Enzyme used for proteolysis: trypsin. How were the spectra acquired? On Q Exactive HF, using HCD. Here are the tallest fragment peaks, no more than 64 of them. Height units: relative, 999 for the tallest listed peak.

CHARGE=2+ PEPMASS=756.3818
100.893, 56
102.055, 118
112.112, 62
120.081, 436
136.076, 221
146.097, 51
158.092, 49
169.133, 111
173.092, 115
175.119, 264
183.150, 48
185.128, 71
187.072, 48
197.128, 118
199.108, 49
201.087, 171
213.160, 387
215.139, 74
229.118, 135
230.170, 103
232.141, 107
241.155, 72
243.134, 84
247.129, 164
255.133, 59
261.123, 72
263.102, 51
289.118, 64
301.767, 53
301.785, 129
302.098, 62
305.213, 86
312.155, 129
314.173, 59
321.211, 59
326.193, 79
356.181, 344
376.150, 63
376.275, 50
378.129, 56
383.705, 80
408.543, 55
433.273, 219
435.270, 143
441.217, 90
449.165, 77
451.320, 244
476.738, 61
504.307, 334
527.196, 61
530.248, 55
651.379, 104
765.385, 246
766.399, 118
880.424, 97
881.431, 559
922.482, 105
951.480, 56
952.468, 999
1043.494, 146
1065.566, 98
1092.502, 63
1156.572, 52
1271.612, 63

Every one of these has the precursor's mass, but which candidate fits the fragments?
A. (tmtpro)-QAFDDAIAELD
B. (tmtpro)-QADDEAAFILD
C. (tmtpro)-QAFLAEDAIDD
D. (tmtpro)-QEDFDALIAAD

It's A: (tmtpro)-QAFDDAIAELD.

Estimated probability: 99%
Peaks accounted for: 102.055 immonium E, 120.081 immonium F, 229.118 y2-H2O, 247.129 y2, 302.098 int DDA, 305.213 whole tag, 314.173 int IAE, 378.129 int FDD, 433.273 b1, 449.165 int AFDD, 504.307 b2, 651.379 b3, 766.399 b4, 881.431 b5, 952.468 b6